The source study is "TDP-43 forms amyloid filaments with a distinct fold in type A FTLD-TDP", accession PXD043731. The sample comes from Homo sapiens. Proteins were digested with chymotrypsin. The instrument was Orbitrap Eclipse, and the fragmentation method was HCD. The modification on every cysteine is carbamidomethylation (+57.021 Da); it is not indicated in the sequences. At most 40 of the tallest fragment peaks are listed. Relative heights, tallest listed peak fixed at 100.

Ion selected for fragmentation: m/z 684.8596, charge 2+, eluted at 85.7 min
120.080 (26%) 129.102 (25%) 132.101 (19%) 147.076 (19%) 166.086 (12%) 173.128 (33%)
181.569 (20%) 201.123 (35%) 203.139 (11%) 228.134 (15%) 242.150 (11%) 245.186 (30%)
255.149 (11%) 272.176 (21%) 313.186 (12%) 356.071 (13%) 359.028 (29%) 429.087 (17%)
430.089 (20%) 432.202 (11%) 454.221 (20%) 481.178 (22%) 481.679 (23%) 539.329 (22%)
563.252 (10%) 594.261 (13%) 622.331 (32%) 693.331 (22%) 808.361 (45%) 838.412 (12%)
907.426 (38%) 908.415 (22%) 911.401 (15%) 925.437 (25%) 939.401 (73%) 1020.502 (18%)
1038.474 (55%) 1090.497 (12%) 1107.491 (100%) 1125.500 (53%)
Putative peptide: NHLSAVSESIQAL, probability 90%
Mods: none
Molecular formula: C58H97N17O21
Error: +0.1 ppm
Explained intensity: 20%
Cleavages seen: 5 of 12
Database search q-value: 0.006
Order not fixed by the main ion series: N1-V6, S7-E8, I10-Q11
Assigned peaks: 907.426 is b9-H2O+, 622.331 is b6+, 925.437 is b9+, 908.415 is b9-NH3+, 454.221 is b9-H2O++, 132.101 is y1+, 1020.502 is b10-H2O+, 838.412 is b8+, 313.186 is y3-H2O+, 203.139 is y2+
Likely also present: AAQEGHVDMVSLL (2+), giving 245.186 is y2+, 594.261 is b6+, 693.331 is b7+, 808.361 is b8+, 939.401 is b9+, 1125.500 is b11+